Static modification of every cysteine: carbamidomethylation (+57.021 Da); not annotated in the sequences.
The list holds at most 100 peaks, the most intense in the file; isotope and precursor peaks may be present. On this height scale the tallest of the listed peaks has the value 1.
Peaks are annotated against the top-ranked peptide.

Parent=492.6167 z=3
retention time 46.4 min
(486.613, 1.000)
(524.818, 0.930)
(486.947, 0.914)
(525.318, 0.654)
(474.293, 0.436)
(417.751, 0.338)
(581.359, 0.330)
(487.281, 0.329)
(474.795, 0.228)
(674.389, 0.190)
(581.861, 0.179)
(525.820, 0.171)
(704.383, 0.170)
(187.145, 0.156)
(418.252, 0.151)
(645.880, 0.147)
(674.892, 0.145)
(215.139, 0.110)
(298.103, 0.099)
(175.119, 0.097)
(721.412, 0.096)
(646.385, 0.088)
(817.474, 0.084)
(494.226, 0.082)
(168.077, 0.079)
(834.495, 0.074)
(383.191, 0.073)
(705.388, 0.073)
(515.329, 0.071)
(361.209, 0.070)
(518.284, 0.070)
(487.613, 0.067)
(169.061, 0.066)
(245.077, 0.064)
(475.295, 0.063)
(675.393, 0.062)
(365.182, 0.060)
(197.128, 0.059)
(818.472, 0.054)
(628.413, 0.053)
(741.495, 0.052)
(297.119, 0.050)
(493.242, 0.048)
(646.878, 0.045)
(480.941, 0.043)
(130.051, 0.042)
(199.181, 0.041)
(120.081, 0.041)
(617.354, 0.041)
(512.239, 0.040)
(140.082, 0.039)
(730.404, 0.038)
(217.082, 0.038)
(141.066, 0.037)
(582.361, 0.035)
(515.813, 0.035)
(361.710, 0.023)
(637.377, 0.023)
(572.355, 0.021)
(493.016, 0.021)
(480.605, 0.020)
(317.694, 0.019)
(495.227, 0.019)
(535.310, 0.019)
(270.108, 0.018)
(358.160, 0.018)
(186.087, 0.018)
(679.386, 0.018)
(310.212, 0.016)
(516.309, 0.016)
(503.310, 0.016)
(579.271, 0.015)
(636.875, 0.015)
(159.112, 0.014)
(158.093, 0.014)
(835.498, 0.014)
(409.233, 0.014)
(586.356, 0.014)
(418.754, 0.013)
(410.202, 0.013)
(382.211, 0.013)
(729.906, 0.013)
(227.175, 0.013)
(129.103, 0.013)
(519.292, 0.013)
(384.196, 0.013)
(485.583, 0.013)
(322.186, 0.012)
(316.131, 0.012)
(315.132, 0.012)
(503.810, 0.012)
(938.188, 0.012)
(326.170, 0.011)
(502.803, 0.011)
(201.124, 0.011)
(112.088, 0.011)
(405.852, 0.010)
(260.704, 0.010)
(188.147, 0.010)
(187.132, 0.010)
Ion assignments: 486.613 is p-H2O+++; 524.818 is y9++; 486.947 is p-H2O+++ isotope; 525.318 is y9++ isotope; 474.293 is y8++; 417.751 is y7++; 581.359 is y10++; 487.281 is p-H2O+++ 2nd isotope; 474.795 is y8++ isotope; 674.389 is y12++; 581.861 is y10++ isotope; 525.820 is y9++ 2nd isotope; 704.383 is y6-NH3; 187.145 is internal-IT-CO; 418.252 is y7++ isotope; 645.880 is y11++; 674.892 is y12++ isotope; 215.139 is internal-IT; 298.103 is b3-NH3; 175.119 is y1; 721.412 is y6; 646.385 is y11++ isotope; 817.474 is y7-NH3; 168.077 is b2-H2O; 834.495 is y7; 705.388 is y6-NH3 isotope; 361.209 is y6++; 518.284 is y4-NH3; 487.613 is p-H2O+++ 3rd isotope; 169.061 is b2-NH3; 475.295 is y8++ 2nd isotope; 675.393 is y12++ 2nd isotope; 197.128 is internal-IT-H2O; 818.472 is y7-NH3 isotope; 297.119 is b3-H2O; 199.181 is internal-IL-CO; 120.081 is Imm-F; 617.354 is y5-NH3; 512.239 is b5-NH3; 582.361 is y10++ 2nd isotope; 515.813 is y9-H2O++; 361.710 is y6++ isotope; 572.355 is y10-H2O++; 317.694 is y5++; 535.310 is y4; 186.087 is b2; 516.309 is y9-NH3++; 636.875 is y11-H2O++; 158.093 is a2; 835.498 is y7 isotope; 409.233 is y7-NH3++; 418.754 is y7++ 2nd isotope; 410.202 is b4-H2O; 227.175 is internal-IL; 519.292 is y4-NH3 isotope; 322.186 is y2; 315.132 is b3; 201.124 is internal-LS; 112.088 is Imm-R-NH3; 188.147 is internal-IT-CO isotope
ID: QGEITILSVGRFR
How sure: 99%
Modifications: none
Chemical formula: C65H110N20O19
Intensity explained: 88%
Protein: Tumor necrosis factor receptor superfamily member 19L (RELT, Q969Z4)
Species: Homo sapiens
Order not fixed by the main ion series: G10-R11

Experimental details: Source species: Homo sapiens. The peptides come from proteins digested with trypsin. Fragmentation mode: HCD.